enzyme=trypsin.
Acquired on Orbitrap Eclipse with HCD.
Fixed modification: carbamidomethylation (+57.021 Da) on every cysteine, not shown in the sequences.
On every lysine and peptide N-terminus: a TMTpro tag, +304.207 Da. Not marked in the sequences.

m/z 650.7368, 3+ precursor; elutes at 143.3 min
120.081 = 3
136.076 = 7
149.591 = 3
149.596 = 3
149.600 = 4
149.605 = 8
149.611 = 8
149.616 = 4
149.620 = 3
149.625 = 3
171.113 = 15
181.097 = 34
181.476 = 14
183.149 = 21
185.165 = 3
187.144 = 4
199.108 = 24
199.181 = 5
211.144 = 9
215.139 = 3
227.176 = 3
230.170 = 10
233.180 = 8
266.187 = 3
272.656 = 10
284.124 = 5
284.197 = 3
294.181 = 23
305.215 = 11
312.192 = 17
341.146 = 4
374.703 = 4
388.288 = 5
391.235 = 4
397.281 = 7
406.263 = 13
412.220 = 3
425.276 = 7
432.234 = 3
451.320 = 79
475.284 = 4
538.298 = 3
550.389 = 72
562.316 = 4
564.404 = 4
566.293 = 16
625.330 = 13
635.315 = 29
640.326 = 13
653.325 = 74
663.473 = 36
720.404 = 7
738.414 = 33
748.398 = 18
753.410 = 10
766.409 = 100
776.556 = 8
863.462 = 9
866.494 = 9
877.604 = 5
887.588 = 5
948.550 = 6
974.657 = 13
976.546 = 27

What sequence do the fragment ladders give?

The precursor's neutral mass is 1949.189 Da, given m/z 650.7368 and charge 3+.

The y series goes from the C-terminus, and its starting value is water plus a proton (19.018):
y1 451.320: +432.302 = K(+304.21)
y2 550.389: +99.069 = V
y3 663.473: +113.084 = L/I
y4 776.556: +113.083 = L/I
y5 877.604: +101.048 = T
y6 974.657: +97.053 = P
How far from the last y ion to MH+? 975.54 = residues left unassigned

Starting from a proton (1.007), the b series reads from the N-terminus:
b1 406.263: +405.256 = T with the terminal +304.21
b2 566.293: +160.030 = C(+57.02)
b3 653.325: +87.032 = S
b4 766.409: +113.084 = L/I
b5 863.462: +97.053 = P
b6 976.546: +113.084 = L/I

TCSIPIPTIIVK matches; calculated mass 1949.188 Da. Note that the steps do not separate L from I.

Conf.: firm
Fragment assignments:
171.113,internal PT-28
181.097,internal PT-18
183.149,internal IP-28
187.144,internal TI-28
199.108,internal PT
199.181,internal II-28
211.144,internal IP
215.139,internal TI
227.176,internal II
294.181,internal IPT-18
305.215,whole tag
312.192,internal IPT
406.263,b1
425.276,internal IPTI
451.320,y1
538.298,a2
550.389,y2
566.293,b2
625.330,a3
635.315,b3-18
653.325,b3
663.473,y3
738.414,a4
748.398,b4-18
766.409,b4
776.556,y4
863.462,b5
877.604,y5
948.550,a6
974.657,y6
976.546,b6